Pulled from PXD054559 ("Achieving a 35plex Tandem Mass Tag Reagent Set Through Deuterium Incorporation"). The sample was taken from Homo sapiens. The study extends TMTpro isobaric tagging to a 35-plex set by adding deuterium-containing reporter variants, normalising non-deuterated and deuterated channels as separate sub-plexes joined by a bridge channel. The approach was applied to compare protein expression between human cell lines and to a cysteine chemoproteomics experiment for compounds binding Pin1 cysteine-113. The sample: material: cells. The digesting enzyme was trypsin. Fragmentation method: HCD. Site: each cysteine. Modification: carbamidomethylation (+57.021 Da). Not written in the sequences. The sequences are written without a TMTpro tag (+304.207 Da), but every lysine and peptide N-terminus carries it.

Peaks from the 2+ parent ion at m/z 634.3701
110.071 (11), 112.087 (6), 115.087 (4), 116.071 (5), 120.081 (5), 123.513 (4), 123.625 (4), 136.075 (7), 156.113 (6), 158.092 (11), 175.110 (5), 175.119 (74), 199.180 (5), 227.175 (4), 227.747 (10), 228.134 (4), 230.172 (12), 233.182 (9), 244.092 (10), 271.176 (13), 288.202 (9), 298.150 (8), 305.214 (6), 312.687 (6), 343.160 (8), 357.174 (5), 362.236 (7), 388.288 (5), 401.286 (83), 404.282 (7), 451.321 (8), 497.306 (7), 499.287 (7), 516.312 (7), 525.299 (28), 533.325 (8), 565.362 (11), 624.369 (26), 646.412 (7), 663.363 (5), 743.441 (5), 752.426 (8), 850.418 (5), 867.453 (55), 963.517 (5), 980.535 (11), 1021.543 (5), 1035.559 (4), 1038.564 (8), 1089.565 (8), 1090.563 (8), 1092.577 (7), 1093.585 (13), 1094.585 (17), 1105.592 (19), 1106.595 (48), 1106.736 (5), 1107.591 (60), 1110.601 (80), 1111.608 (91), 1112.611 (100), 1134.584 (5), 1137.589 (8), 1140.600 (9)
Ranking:
1) GYVQDLLR | 0.99
Modifications: only the fixed ones | Formula: C51[13C]7H95N13[15N]2O16 | Calculated monoisotopic mass: 1266.7257 Da | Mass error: -0.0 ppm | Backbone bonds with an ion: 7 of 7 | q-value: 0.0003 | Protein match: SWI/SNF-related matrix-associated actin-dependent regulator of chromatin subfamily D member 3 (SMARCD3, Q6STE5) | Taxon: Homo sapiens | Order not shown by the fragments: none
Annotation: 112.09 -> imm R-NH3 | 136.08 -> imm Y | 158.09 -> y1-NH3 | 175.12 -> y1 | 271.18 -> y2-NH3 | 288.20 -> y2 | 305.21 -> intact tag | 343.16 -> int(VQD) | 357.17 -> int(QDL) | 362.24 -> b1 | 401.29 -> y3 | 497.31 -> a2 | 499.29 -> y4-NH3 | 516.31 -> y4 | 525.30 -> b2 | 624.37 -> b3 | 743.44 -> y6 | 752.43 -> b4 | 850.42 -> b5-NH3 | 867.45 -> b5 | 963.52 -> b6-NH3 | 980.54 -> b6